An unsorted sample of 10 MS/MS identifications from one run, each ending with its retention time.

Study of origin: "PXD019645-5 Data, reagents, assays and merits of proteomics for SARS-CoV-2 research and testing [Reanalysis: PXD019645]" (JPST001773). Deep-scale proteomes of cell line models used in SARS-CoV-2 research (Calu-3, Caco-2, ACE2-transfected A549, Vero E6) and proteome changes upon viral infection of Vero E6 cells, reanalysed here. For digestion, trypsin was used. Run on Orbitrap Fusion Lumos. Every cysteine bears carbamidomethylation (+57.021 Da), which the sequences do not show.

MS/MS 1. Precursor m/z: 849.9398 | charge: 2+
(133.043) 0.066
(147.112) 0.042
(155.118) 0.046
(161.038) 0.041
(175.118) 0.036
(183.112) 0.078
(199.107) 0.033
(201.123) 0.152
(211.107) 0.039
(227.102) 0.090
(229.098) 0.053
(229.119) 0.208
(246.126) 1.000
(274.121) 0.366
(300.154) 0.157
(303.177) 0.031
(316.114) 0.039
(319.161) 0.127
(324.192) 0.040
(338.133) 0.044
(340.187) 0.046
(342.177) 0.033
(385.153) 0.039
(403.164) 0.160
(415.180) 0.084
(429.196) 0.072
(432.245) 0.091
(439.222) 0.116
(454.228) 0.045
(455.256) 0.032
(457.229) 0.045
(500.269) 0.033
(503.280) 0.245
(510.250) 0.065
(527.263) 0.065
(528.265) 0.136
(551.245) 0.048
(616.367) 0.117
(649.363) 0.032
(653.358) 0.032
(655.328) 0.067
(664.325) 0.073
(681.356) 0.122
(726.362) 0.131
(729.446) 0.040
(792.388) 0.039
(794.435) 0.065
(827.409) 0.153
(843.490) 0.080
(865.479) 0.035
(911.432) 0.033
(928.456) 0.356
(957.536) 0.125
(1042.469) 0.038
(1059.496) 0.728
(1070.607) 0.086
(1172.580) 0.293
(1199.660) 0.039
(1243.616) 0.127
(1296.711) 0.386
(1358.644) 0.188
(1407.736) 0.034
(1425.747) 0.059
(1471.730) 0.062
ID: CIEPELNNLIALGDK
Confidence: 99%
Fragment ions: 133.043 = a1; 147.112 = y1; 199.107 = EP-28 internal; 227.102 = EP internal; 246.126 = a2; 274.121 = b2; 319.161 = y3; 340.187 = IEP internal; 342.177 = LNN internal; 385.153 = b3-18; 403.164 = b3; 432.245 = y4; 454.228 = PELN internal; 455.256 = LNNL internal; 503.280 = y5; 616.367 = y6; 681.356 = PELNNL internal; 729.446 = y7; 843.490 = y8; 957.536 = y9; 1070.607 = y10; 1199.660 = y11; 1296.711 = y12; 1407.736 = y13-18; 1425.747 = y13
tR = 14.2 min

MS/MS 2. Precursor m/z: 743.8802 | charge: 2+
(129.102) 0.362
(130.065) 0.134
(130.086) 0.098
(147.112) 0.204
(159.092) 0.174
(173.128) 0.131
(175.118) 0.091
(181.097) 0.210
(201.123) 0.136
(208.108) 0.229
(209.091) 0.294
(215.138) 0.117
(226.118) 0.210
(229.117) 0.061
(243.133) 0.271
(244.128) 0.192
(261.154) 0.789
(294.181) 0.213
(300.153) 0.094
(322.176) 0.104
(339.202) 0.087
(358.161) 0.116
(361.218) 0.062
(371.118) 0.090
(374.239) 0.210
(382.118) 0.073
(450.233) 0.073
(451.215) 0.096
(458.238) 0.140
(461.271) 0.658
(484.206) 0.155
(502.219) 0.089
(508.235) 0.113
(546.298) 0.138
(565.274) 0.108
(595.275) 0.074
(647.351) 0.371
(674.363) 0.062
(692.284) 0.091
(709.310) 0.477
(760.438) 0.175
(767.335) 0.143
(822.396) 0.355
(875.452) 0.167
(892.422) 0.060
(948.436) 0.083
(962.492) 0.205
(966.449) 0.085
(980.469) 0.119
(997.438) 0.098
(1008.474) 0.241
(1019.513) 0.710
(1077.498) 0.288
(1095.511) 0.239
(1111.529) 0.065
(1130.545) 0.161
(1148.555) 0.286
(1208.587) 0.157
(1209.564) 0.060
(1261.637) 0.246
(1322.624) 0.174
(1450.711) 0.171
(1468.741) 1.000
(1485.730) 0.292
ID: QPLEGSDLWSLNK
Confidence: 99%
Fragment ions: 129.102 = y1-18; 130.086 = y1-17; 147.112 = y1; 159.092 = imm W; 173.128 = SL-28 internal; 201.123 = SL internal; 208.108 = b2-18; 209.091 = b2-17; 215.138 = LE-28 internal; 226.118 = b2; 229.117 = DL internal; 243.133 = LE internal; 244.128 = y2-17; 261.154 = y2; 300.153 = LEG internal; 322.176 = b3-17; 339.202 = b3; 374.239 = y3; 450.233 = b4-18; 451.215 = b4-17; 461.271 = y4; 508.235 = b5-17; 595.275 = b6-17; 647.351 = y5; 709.310 = b7-18; 760.438 = y6; 822.396 = b8-18; 875.452 = y7; 962.492 = y8; 1008.474 = b9-18; 1019.513 = y9; 1095.511 = b10-18; 1130.545 = y10-18; 1148.555 = y10; 1208.587 = b11-18; 1209.564 = b11-17; 1261.637 = y11; 1322.624 = b12-18
tR = 11.8 min

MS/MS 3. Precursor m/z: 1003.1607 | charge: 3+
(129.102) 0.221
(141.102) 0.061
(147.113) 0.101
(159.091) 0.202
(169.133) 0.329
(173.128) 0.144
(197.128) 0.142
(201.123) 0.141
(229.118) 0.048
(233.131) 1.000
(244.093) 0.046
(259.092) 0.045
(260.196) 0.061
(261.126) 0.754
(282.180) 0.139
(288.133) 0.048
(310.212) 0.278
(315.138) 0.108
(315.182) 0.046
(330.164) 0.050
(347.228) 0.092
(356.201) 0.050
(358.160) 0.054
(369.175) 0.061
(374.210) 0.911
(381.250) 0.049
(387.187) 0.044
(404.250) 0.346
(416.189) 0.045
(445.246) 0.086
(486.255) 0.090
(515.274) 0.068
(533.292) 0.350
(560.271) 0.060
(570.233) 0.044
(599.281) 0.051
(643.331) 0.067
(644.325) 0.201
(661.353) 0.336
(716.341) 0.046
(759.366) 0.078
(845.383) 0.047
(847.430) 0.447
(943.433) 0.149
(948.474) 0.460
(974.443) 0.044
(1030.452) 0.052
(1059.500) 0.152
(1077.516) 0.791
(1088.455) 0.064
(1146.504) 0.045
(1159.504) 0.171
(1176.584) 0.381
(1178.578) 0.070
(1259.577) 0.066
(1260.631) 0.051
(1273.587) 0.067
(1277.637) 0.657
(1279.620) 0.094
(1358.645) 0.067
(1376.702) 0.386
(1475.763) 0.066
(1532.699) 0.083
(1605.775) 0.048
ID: M[Oxidation]LLADQGQSWKEEVVTVETWQEGSLK
Confidence: 99%
Fragment ions: 129.102 = y1-18; 147.113 = y1; 159.091 = imm W; 173.128 = VT-28 internal; 197.128 = b2-64; 201.123 = VT internal; 229.118 = EV internal; 233.131 = a2; 244.093 = DQ internal; 259.092 = EE internal; 260.196 = y2; 261.126 = b2; 288.133 = TW internal; 310.212 = b3-64; 315.182 = WK internal; 330.164 = TVE internal; 347.228 = y3; 356.201 = b3-18; 358.160 = EEV internal; 369.175 = KEE-18 internal; 374.210 = b3; 381.250 = b4-64; 387.187 = KEE internal; 404.250 = y4; 416.189 = TWQ internal; 445.246 = b4; 486.255 = KEEV internal; 533.292 = y5; 560.271 = b5; 644.325 = y6-17; 661.353 = y6; 847.430 = y7; 948.474 = y8; 1059.500 = y9-18; 1077.516 = y9; 1176.584 = y10; 1277.637 = y11; 1376.702 = y12; 1475.763 = y13; 1532.699 = b13
tR = 13.8 min

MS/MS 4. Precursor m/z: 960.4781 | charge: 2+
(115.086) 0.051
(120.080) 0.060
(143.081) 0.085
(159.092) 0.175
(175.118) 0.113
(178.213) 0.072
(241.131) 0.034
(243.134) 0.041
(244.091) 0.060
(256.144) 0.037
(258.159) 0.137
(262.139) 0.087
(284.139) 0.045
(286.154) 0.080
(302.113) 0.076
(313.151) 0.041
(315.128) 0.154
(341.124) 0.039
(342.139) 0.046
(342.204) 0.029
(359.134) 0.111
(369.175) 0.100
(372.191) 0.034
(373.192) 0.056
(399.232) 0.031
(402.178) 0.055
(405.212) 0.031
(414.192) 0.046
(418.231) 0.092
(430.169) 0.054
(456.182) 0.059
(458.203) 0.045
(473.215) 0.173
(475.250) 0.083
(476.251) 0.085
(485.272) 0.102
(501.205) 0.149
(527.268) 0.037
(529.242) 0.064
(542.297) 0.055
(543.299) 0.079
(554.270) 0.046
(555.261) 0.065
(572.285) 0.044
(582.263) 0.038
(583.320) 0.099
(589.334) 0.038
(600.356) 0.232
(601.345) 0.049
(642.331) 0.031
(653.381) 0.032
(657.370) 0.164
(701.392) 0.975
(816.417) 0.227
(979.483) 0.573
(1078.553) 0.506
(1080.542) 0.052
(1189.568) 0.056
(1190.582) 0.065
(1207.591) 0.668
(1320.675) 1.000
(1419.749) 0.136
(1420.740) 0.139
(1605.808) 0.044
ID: AAGDWVLEVYDTPSQLR
Confidence: 99%
Fragment ions: 115.086 = a2; 143.081 = b2; 159.092 = imm W; 175.118 = y1; 243.134 = LE internal; 244.091 = AGD internal; 258.159 = WV-28 internal; 286.154 = WV internal; 302.113 = DW internal; 313.151 = PSQ internal; 315.128 = b4; 342.204 = VLE internal; 359.134 = GDW internal; 399.232 = y3-17; 430.169 = AGDW internal; 458.203 = GDWV internal; 473.215 = a5; 501.205 = b5; 582.263 = b6-18; 583.320 = y5-17; 701.392 = y6; 816.417 = y7; 979.483 = y8; 1078.553 = y9; 1189.568 = y10-18; 1190.582 = y10-17; 1207.591 = y10; 1320.675 = y11; 1419.749 = y12; 1420.740 = y12 iso1; 1605.808 = y13
tR = 14.6 min

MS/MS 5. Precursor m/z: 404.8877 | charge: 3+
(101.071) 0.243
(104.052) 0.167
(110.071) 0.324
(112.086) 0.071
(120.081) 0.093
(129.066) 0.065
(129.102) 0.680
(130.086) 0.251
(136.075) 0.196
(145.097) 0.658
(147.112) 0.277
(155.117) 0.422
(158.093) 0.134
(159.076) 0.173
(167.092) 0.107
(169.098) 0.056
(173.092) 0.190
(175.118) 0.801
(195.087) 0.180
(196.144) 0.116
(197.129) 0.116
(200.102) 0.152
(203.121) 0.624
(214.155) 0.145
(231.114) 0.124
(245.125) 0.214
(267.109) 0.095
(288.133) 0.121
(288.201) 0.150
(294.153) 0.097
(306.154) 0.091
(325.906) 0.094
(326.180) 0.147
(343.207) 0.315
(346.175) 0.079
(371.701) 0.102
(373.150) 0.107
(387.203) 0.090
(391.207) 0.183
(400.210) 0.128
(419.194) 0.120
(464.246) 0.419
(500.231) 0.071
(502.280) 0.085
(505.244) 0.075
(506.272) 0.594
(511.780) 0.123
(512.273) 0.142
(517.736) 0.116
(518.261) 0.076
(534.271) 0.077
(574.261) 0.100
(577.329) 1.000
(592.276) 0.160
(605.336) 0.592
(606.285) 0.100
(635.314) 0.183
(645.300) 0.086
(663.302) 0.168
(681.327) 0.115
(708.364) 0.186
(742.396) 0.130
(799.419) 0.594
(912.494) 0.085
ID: TAQIGHVYPAR
Confidence: 99%
Fragment ions: 101.071 = imm Q; 110.071 = imm H; 112.086 = imm R-17; 136.075 = imm Y; 145.097 = a2; 158.093 = y1-17; 173.092 = b2; 175.118 = y1; 245.125 = y4-17^2; 294.153 = GHV internal; 326.180 = y3-17; 343.207 = y3; 371.701 = y6^2; 400.210 = y7^2; 506.272 = y4; 512.273 = y9-17^2; 605.336 = y5; 742.396 = y6; 799.419 = y7; 912.494 = y8
tR = 4.8 min

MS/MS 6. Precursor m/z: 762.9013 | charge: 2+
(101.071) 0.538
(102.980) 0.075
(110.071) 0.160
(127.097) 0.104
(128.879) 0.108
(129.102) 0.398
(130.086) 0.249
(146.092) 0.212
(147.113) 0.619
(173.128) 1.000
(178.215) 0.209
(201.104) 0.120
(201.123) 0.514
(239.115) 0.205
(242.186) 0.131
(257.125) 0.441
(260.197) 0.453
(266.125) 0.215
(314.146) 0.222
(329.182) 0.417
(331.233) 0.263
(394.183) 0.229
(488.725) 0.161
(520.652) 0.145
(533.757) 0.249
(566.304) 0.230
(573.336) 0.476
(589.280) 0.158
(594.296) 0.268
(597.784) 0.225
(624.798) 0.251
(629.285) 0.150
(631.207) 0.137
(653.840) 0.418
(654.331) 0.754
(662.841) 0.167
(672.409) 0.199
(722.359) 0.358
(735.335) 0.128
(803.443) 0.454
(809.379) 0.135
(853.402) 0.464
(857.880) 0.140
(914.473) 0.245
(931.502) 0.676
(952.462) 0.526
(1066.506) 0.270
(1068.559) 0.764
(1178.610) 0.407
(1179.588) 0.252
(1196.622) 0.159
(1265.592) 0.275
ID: TVQQHQMVNQALK
Confidence: 99%
Fragment ions: 101.071 = imm Q; 110.071 = imm H; 129.102 = y1-18; 130.086 = y1-17; 147.113 = y1; 173.128 = a2; 201.123 = b2; 242.186 = y2-18; 257.125 = QQ internal; 260.197 = y2; 266.125 = QH internal; 314.146 = NQA internal; 329.182 = b3; 331.233 = y3; 394.183 = QQH internal; 533.757 = b9^2; 566.304 = a5; 573.336 = y5; 589.280 = b10-17^2; 594.296 = b5; 597.784 = b10^2; 624.798 = b11-17^2; 654.331 = y11-17^2; 662.841 = y11^2; 672.409 = y6; 722.359 = b6; 803.443 = y7; 853.402 = b7; 914.473 = y8-17; 931.502 = y8; 952.462 = b8; 1066.506 = b9; 1068.559 = y9; 1179.588 = y10-17; 1196.622 = y10; 1265.592 = b11
tR = 4.3 min

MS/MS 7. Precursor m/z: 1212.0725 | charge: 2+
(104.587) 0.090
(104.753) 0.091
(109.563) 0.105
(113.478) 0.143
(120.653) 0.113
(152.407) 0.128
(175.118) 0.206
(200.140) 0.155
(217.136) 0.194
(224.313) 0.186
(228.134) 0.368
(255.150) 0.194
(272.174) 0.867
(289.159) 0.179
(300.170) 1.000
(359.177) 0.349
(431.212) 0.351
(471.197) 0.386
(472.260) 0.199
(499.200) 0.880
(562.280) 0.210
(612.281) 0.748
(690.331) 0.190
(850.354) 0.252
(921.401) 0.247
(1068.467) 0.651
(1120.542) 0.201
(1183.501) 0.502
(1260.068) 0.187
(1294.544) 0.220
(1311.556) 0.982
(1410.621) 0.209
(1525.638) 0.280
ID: WLMINIQNVQDFACQCLNR
Confidence: 99%
Fragment ions: 175.118 = y1; 200.140 = IN-28 internal; 228.134 = IN internal; 272.174 = a2; 289.159 = y2; 300.170 = b2; 359.177 = MIN internal; 431.212 = b3; 472.260 = LMIN internal; 562.280 = y4; 690.331 = y5; 850.354 = y6; 921.401 = y7; 1068.467 = y8; 1183.501 = y9; 1294.544 = y10-17; 1311.556 = y10; 1410.621 = y11
tR = 16.4 min

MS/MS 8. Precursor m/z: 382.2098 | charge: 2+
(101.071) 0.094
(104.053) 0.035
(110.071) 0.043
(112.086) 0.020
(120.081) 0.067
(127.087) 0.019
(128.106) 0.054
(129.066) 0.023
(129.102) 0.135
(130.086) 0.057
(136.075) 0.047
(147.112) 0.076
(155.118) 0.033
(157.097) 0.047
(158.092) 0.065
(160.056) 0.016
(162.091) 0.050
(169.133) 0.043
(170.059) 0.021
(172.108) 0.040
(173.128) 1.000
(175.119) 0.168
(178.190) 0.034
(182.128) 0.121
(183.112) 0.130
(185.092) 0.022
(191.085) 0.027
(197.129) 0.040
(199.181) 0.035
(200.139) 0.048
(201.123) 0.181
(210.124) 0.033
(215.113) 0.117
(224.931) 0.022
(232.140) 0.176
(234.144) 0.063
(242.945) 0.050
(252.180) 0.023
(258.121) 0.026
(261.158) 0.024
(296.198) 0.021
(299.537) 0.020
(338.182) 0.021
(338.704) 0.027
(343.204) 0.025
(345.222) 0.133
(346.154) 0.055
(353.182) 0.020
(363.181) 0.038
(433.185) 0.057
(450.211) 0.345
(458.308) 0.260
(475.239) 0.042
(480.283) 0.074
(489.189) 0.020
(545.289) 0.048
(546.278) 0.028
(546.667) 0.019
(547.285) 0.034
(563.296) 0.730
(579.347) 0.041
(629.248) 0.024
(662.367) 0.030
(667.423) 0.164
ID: TVISMGR
Confidence: 99%
Fragment ions: 104.053 = imm M; 112.086 = imm R-17; 158.092 = y1-17; 173.128 = a2; 175.119 = y1; 183.112 = b2-18; 201.123 = b2; 215.113 = y2-17; 232.140 = y2; 296.198 = b3-18; 346.154 = y3-17; 363.181 = y3; 433.185 = y4-17; 450.211 = y4; 545.289 = y5-18; 563.296 = y5; 662.367 = y6
tR = 5.8 min

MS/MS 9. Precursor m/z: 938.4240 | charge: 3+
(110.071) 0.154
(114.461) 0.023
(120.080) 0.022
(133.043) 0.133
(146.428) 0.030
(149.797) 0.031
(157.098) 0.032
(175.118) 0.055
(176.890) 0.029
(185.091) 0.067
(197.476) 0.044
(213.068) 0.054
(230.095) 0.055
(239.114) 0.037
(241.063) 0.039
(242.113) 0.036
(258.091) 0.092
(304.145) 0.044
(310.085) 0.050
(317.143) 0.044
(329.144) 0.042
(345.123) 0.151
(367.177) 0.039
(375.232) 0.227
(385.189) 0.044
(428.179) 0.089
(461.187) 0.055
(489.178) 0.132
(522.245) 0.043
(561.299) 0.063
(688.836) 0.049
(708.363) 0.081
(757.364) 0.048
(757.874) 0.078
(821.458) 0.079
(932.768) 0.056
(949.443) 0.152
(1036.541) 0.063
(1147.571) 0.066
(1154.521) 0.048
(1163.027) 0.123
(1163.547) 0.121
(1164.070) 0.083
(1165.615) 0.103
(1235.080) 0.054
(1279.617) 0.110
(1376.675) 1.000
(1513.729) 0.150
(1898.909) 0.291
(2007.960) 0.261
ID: CPSGSPSDQPWTHPDQSQLFADLSR
Confidence: 99%
Fragment ions: 110.071 = imm H; 120.080 = imm F; 133.043 = a1; 157.098 = PS-28 internal; 175.118 = y1; 185.091 = PS internal; 230.095 = a2; 239.114 = TH internal; 242.113 = PSG internal; 258.091 = b2; 329.144 = PSGS internal; 345.123 = b3; 375.232 = y3; 428.179 = PSDQ internal; 489.178 = b5; 522.245 = PWTH internal; 561.299 = y5; 688.836 = y12^2; 708.363 = y6; 757.364 = y13^2; 821.458 = y7; 1036.541 = y9; 1147.571 = y10-17; 1154.521 = y20-17^2; 1163.027 = y20^2; 1235.080 = y22^2; 1279.617 = y11; 1376.675 = y12; 1513.729 = y13; 2007.960 = y17-18
tR = 12.4 min

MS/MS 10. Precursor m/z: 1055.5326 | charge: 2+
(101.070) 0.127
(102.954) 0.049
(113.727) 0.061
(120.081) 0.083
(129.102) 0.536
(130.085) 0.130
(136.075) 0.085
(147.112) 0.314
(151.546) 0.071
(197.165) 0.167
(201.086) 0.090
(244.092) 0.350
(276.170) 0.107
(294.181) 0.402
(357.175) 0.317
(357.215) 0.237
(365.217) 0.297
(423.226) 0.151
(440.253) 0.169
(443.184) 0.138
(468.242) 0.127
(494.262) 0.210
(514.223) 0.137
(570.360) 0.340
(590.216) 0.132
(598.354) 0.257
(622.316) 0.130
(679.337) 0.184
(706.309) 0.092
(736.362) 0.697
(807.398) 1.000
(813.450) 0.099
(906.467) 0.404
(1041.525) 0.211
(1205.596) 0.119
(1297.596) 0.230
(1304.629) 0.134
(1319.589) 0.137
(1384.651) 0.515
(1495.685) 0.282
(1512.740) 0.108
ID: KLDQIQSGGNYVAGGQEAFK
Confidence: 99%
Fragment ions: 101.070 = imm Q; 120.081 = imm F; 129.102 = y1-18; 130.085 = y1-17; 136.075 = imm Y; 147.112 = y1; 201.086 = EA internal; 244.092 = DQ internal; 276.170 = y2-18; 294.181 = y2; 357.175 = LDQ internal; 357.215 = b3; 365.217 = y3; 468.242 = b4-17; 494.262 = y4; 570.360 = a5; 598.354 = b5; 622.316 = y5; 679.337 = y6; 736.362 = y7; 807.398 = y8; 813.450 = b7; 906.467 = y9; 1041.525 = b10; 1297.596 = y13; 1384.651 = y14; 1495.685 = y15-17
tR = 8.1 min